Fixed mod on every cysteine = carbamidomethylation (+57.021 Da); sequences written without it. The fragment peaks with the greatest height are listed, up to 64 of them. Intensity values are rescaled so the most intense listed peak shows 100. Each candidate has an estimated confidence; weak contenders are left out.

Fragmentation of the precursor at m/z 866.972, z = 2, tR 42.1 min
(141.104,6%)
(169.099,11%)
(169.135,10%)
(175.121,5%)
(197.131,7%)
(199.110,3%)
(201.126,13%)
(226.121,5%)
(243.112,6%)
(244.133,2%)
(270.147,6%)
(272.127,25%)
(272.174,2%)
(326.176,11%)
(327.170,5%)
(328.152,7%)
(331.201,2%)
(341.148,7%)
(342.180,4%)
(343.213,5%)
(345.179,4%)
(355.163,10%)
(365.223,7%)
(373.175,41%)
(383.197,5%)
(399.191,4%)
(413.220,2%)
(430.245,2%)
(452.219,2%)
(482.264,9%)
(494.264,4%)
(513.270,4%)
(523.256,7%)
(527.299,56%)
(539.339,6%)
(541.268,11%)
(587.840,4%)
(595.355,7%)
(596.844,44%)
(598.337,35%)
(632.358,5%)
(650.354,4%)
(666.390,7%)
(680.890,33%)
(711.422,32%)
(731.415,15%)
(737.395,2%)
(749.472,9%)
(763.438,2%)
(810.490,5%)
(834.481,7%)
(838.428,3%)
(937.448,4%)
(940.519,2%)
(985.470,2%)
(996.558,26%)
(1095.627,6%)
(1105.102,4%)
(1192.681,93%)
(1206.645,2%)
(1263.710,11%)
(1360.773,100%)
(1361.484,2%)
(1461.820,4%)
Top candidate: GDVTPAPVEGVLAPSPAR
How sure: 99%
Modified residues: none
Calculated mass: 1731.9155 Da
Explained intensity: 88%
Cleavages seen: 13 of 17
From protein: Autoimmune regulator (AIRE, O43918)
Protein positions: 477-494
Precursor neutral mass: 1731.929 Da
Residues whose order the peaks leave open: G1-V3, E9-G10, P16-A17
Peak labels:
ion	m/z
y14	1360.773
y12	1192.681
y5	527.299
y12(2+)	596.844
b4	373.175
y6	598.337
y14(2+)	680.890
y7	711.422
y10	996.558
b3	272.127
y15(2+)	731.415
int(VT)	201.126
b6	541.268
y13	1263.710
int(PVE)	326.176
int(PA)	169.099
b4-H2O	355.163
int(PV-CO)	169.135
int(PVEGV)	482.264
int(PVEGVL)	595.355
int(PAPV)	365.223
int(PV)	197.131
b6-H2O	523.256
y11	1095.627
int(PA-CO)	141.104
int(TPA)	270.147
y1	175.121
int(PVEG)	383.197
y8	810.490
y13(2+)	632.358
y3	343.213
a4	345.179
y15	1461.820
int(PAPVE)	494.264
a6	513.270
y12-H2O(2+)	587.840
int(TP)	199.110
y4-NH3	413.220
a3	244.133
b8	737.395
b13	1206.645
y4	430.245
b5-H2O	452.219

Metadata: Species sampled: Homo sapiens. Fragmentation was done with HCD.